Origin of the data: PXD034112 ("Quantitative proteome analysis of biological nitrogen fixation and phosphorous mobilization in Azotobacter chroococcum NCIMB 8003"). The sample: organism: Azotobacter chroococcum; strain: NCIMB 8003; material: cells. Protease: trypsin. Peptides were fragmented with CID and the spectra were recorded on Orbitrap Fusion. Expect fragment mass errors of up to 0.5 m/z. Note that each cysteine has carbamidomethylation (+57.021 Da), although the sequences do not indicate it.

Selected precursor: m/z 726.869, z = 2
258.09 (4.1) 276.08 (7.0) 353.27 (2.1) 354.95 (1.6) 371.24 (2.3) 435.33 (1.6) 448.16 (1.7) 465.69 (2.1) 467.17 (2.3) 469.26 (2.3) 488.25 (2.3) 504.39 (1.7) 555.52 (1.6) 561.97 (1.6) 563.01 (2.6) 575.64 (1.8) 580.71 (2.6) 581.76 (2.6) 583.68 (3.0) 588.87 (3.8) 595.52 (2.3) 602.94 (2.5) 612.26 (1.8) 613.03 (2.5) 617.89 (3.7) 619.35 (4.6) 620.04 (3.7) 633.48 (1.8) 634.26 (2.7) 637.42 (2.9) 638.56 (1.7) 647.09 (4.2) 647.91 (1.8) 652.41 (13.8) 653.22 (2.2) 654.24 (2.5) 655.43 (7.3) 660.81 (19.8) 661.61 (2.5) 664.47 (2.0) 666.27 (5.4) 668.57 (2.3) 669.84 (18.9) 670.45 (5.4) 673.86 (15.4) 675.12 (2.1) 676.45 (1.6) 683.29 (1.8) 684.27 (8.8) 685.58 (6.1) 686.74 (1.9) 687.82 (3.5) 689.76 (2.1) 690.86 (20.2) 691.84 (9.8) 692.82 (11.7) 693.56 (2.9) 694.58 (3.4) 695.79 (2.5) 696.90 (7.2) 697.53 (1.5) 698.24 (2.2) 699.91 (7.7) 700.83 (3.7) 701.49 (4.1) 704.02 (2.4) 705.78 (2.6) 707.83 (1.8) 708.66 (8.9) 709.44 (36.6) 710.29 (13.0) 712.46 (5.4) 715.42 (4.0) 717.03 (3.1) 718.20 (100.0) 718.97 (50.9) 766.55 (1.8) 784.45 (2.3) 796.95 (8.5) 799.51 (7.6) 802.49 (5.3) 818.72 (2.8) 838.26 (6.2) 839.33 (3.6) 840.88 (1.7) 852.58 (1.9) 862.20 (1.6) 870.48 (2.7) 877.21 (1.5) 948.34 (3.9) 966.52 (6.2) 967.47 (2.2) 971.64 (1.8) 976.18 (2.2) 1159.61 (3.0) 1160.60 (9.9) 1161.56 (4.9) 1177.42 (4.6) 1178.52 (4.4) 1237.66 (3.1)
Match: QTGTVKWFNDEK 99%
Modified residues: none | Chemical formula: C65H97N17O21 | Theoretical neutral mass: 1451.7045 Da | Backbone bonds with an ion: 4 of 11 | Precursor neutral mass: 1451.723 Da
Peaks accounted for: 718.20 prec-18^2+ | 652.41 y(5) | 1160.60 b(10)-17 | 276.08 y(2) | 838.26 y(6) | 966.52 y(7) | 1161.56 b(10)-17 isotope | 1177.42 b(10) | 258.09 y(2)-18 | 839.33 y(6) isotope | 1159.61 b(10)-18 | 634.26 y(5)-18 | 488.25 y(4)-17 | 371.24 b(4)-17 | 784.45 b(7)-17 | 469.26 b(5)-18 | 653.22 y(5) isotope | 967.47 y(7) isotope